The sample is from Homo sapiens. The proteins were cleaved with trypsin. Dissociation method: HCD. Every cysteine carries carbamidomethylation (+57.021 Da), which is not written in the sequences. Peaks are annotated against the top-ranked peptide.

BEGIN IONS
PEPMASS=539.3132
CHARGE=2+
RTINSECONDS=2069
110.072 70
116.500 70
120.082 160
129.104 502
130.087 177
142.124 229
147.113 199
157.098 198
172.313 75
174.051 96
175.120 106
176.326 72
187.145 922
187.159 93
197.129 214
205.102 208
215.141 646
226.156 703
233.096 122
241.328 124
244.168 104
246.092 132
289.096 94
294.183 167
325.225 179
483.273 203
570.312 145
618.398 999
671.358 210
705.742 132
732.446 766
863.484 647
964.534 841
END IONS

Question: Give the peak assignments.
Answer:
mz,ion
120.082,imm. F
129.104,y1-H2O
130.087,y1-NH3
147.113,y1
187.145,a2
197.129,b2-H2O
205.102,int. TM-CO
215.141,b2
226.156,int. PK
233.096,int. TM
246.092,int. MN
294.183,y2
325.225,int. PKV
618.398,y5
732.446,y6
863.484,y7
964.534,y8

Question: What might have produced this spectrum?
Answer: ITMNPKVFK
Confidence: 99%

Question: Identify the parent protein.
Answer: Ectodysplasin-A (EDA, Q92838), residues 277 to 285.